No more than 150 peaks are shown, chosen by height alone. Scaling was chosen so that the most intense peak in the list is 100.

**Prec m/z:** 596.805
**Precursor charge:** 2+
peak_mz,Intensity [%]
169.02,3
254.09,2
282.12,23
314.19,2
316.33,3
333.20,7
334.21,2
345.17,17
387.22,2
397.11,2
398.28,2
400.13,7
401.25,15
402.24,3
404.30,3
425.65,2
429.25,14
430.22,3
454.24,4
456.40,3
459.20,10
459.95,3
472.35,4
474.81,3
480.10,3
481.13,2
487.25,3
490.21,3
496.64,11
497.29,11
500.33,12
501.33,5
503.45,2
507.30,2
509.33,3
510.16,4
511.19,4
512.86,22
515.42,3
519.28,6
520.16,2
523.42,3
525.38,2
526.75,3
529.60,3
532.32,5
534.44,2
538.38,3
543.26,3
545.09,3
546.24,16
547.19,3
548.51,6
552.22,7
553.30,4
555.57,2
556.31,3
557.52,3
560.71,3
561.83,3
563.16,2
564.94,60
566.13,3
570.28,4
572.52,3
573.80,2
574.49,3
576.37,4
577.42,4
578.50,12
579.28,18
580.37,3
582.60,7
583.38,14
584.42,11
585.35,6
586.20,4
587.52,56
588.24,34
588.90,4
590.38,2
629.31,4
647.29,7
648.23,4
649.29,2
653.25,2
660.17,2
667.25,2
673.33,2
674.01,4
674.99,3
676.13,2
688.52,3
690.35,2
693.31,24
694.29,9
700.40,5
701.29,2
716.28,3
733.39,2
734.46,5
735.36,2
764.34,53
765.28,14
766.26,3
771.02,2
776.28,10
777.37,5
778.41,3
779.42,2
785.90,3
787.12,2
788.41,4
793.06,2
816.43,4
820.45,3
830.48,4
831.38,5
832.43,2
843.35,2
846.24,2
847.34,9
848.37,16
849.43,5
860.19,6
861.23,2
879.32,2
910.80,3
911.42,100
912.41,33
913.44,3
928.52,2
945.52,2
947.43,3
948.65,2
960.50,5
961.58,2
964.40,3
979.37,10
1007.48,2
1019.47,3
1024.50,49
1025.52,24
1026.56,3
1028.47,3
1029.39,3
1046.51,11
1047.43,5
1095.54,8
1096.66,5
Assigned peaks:
345.17  y3 +PTK
459.20  y4 +N
546.24  y5 +S
693.31  y6 +M[+15.9949]
764.34  y7 +A
911.42  y8 +F
1024.50  y9 +I
512.86  y9 2+
1095.54  y10 +A
169.02  b2 +PA
282.12  b3 +I
429.25  b4 +F
500.33  b5 +A
647.29  b6 +M[+15.9949]
848.37  b8 +SN
945.52  b9 +P
1046.51  b10 +T
629.31  b6-H2O
716.28  b7-H2O
831.38  b8-NH3
1028.47  b10-H2O
401.25  a4
587.52  precursor-H2O 2+
430.22  b4 iso1
501.33  b5 iso1
547.19  y5 iso1
648.23  b6 iso1
694.29  y6 iso1
765.28  y7 iso1
832.43  b8-NH3 iso1
849.43  b8 iso1
912.41  y8 iso1
1025.52  y9 iso1
1047.43  b10 iso1
1096.66  y10 iso1
Best candidate: PAIFAM[+15.9949]SNPTK
Chance of being right: 99%
Mods: oxidation on M6
Cleavages seen: 10 of 10
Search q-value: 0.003
Protein match: Malic enzyme (KP509_22G025900, A0A8T2S3G5)
Organism: Ceratopteris richardii
Precursor neutral mass: 1191.595 Da

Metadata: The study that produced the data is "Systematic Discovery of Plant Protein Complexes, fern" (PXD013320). The sample is from Ceratopteris richardii. Recorded for this sample: run type: fraction series; material: frond extract; extract: native extract, size exclusion chromatography. enzyme=trypsin. The measurements were made on Orbitrap Fusion. MS2 resolution: low (0.5 m/z tolerance).